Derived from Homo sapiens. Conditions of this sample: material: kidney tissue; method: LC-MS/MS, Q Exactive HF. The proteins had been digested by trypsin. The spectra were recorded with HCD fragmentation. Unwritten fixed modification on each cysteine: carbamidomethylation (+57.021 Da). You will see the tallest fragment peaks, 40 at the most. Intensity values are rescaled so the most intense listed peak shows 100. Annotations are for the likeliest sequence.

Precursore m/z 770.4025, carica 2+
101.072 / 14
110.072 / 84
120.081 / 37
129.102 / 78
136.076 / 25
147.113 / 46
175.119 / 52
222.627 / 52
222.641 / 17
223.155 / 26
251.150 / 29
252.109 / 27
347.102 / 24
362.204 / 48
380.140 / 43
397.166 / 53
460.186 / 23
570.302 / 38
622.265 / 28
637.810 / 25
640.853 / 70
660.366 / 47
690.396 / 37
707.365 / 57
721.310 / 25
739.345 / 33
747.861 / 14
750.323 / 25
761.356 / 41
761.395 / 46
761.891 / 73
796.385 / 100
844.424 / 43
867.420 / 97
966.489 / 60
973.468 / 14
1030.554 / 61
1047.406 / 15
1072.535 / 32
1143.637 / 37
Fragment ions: immonium H at 110.072; y1-H2O at 129.102; prec-NH3^2+ at 761.891; y11^2+ at 640.853; y9 at 1030.554; b3 at 397.166; y3 at 362.204; y6 at 660.366; y1 at 147.113; prec-H2O^2+ at 761.395; b3-NH3 at 380.140; y10 at 1143.637; b5-NH3 at 622.265; b6-NH3 at 750.323; a1 at 101.072
Best candidate: QMHIEQLGLQSQK
Match probability: 0.99
Formula: C65H110N20O21S
Mass error: +1.9 ppm
Intensity explained: 44%
Bonds covered: 6 of 12
Source protein: Filamin-A-interacting protein 1 (FILIP1, Q7Z7B0)
Taxon: Homo sapiens
Precursor neutral mass: 1538.790 Da